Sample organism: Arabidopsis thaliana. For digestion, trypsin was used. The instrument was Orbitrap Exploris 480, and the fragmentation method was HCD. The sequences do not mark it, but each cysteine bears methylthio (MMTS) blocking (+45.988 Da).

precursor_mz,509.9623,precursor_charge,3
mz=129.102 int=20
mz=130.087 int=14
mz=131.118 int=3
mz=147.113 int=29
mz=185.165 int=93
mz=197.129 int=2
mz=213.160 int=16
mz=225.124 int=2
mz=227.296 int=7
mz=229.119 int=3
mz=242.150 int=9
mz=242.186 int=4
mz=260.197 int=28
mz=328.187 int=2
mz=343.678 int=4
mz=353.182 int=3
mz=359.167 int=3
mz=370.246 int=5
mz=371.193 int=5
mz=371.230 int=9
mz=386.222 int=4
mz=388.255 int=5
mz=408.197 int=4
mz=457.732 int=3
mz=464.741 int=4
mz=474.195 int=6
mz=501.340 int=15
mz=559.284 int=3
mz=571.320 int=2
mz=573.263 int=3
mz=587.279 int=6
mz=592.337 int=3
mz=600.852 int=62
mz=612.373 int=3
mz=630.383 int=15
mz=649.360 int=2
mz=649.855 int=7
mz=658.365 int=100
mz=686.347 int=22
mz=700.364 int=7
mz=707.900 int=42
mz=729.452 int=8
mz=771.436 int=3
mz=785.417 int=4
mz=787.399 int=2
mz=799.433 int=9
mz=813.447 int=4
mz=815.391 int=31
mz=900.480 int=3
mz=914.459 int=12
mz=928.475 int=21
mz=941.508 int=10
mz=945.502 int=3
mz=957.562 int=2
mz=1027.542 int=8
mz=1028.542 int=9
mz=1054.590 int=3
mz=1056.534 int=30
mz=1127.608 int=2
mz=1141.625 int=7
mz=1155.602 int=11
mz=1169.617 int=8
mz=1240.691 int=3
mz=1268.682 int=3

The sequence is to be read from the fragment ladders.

For precursor m/z 509.9623 and charge 3+: neutral mass 1526.865 Da.

From a start of water plus a proton (19.018), the y ions read from the C-terminal end:
y1 147.113: +128.095 = K
y2 260.197: +113.084 = L/I
y3 388.255: +128.058 = Q
y4 501.340: +113.085 = L/I
y5 630.383: +129.043 = E
y6 729.452: +99.069 = V
y8 957.562: +228.110 = a gap that fits D + L/I, or E + V, or M + P (order open)
Mass difference, last y ion to MH+: 570.31 = residues left unassigned

The b ions, taken from the N-terminus, build up from a proton (1.007):
b2 213.160: +212.153 = a gap that fits L/I + V (order open)
b3 328.187: +115.027 = D
b5 571.320: +243.133 = a gap that fits D + K, or R + S (order open)
b6 686.347: +115.027 = D
b7 799.433: +113.086 = L/I
b9 1027.542: +228.109 = a gap that fits D + L/I, or E + V, or M + P (order open)
b11 1268.682: +241.140 = a gap that fits L/I + Q (order open)
The gap from the last b ion to the whole peptide (MH+, less water) is 241.18, which corresponds to a gap that fits K + L/I (order open)

Partial sequence: <212.153>D<243.133>DLVELQLK. Mass does not tell L from I, so L stands for either.

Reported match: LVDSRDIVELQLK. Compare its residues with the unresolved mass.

Gap 212.153 -> LV (212.152)
Gap 243.133 -> SR (243.133)
Calculated mass 1526.867 Da; observed 1526.865 Da.

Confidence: confident
Peak identities: 147.113 -> y1+, 260.197 -> y2+, 388.255 -> y3+, 501.340 -> y4+, 630.383 -> y5+, 729.452 -> y6+, 957.562 -> y8+, 600.852 -> y10++, 658.365 -> y11++, 707.900 -> y12++, 213.160 -> b2+, 328.187 -> b3+, 571.320 -> b5+, 686.347 -> b6+, 343.678 -> b6++, 799.433 -> b7+, 1027.542 -> b9+, 1268.682 -> b11+, 129.102 -> y1-H2O+, 130.087 -> y1-NH3+, 242.186 -> y2-H2O+, 370.246 -> y3-H2O+, 371.230 -> y3-NH3+, 612.373 -> y5-H2O+, 592.337 -> y10-NH3++, 649.360 -> y11-H2O++, 649.855 -> y11-NH3++, 185.165 -> a2+, 771.436 -> a7+, 1240.691 -> a11+, 229.119 -> int DI, 242.150 -> int LQ, 353.182 -> int ELQ-H2O, 359.167 -> int DSR, 371.193 -> int ELQ, 474.195 -> int DSRD, 1028.542 -> b9+ M+1